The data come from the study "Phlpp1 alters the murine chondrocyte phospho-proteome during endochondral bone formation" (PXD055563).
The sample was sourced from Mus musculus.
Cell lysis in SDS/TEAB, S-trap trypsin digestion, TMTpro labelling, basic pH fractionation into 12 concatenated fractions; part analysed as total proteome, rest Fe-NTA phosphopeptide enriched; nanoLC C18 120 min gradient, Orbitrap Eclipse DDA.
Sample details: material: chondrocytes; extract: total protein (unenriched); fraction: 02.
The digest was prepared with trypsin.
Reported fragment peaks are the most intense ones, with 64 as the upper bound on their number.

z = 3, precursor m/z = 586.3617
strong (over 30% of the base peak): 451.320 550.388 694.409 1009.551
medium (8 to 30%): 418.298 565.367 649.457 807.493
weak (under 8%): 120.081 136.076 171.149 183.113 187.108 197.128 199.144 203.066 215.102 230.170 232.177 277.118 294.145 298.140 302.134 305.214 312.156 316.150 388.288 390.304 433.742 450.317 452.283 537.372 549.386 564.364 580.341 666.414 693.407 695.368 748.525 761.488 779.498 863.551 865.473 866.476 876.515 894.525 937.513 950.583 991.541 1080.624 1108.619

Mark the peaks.
120.081 imm(F), 171.149 internal VV-CO, 187.108 internal DV-CO, 199.144 internal VV, 203.066 internal SD, 215.102 internal DV, 277.118 internal FE, 298.140 internal ISD-H2O, 302.134 internal SDV, 305.214 whole tag, 316.150 internal ISD, 390.304 a1, 418.298 b1, 451.320 y1, 537.372 a2, 550.388 y2, 565.367 b2, 649.457 y3, 666.414 a3, 694.409 b3, 748.525 y4, 779.498 a4, 807.493 b4, 863.551 y5, 876.515 b5-H2O, 894.525 b5, 950.583 y6, 991.541 b6-H2O, 1009.551 b6, 1080.624 a7, 1108.619 b7

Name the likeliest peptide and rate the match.
(+304.21)-LFEISDVVVK(+304.21)
Probability correct: 0.99

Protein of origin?
Phenylalanine--tRNA ligase beta subunit (Farsb, Q9WUA2), residues 474 to 483.